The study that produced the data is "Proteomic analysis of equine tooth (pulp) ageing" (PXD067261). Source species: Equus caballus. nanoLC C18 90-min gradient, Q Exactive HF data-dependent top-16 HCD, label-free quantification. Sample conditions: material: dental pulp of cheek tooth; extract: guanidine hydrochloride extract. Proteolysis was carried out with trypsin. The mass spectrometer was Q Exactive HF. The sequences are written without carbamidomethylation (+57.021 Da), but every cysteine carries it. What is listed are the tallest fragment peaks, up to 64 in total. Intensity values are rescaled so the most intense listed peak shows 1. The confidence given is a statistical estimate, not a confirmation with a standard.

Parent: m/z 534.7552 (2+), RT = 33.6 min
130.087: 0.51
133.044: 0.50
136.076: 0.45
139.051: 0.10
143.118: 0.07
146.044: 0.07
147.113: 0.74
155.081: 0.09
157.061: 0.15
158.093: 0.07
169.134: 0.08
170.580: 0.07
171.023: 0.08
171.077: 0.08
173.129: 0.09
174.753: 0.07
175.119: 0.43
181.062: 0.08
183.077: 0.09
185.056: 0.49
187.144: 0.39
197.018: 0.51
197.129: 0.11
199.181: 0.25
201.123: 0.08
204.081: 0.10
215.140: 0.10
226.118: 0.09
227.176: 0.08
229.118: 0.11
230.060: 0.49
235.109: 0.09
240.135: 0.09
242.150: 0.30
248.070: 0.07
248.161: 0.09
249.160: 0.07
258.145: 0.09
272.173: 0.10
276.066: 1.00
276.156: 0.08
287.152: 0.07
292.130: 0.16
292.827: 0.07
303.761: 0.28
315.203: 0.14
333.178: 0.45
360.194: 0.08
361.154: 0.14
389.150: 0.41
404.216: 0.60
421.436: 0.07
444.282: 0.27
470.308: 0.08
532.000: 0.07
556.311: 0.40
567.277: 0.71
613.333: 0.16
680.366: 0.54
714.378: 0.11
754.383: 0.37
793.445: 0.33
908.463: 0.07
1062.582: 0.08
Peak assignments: {"147.11": "y1 +K", "276.16": "y2 +E", "333.18": "y3 +G", "404.22": "y4 +A", "567.28": "y5 +Y", "680.37": "y6 +I", "793.45": "y7 +I", "276.07": "b2 +CD", "389.15": "b3 +I", "130.09": "y1-NH3", "258.15": "y2-H2O", "133.04": "a1", "248.07": "a2", "361.15": "a3", "199.18": "int(II-CO)", "201.12": "int(DI-CO)", "227.18": "int(II)", "229.12": "int(DI)", "235.11": "int(YA)", "292.13": "int(YAG)", "136.08": "immonium Y"}
Proposed sequence: CDIIYAGEK - firm
PTMs: only the fixed ones
Precursor error: +0.1 ppm
Share of listed intensity explained: 52%
Cleavages seen: 7 of 8
Neutral mass: 1067.496 Da
Residues whose order the peaks leave open: C1-D2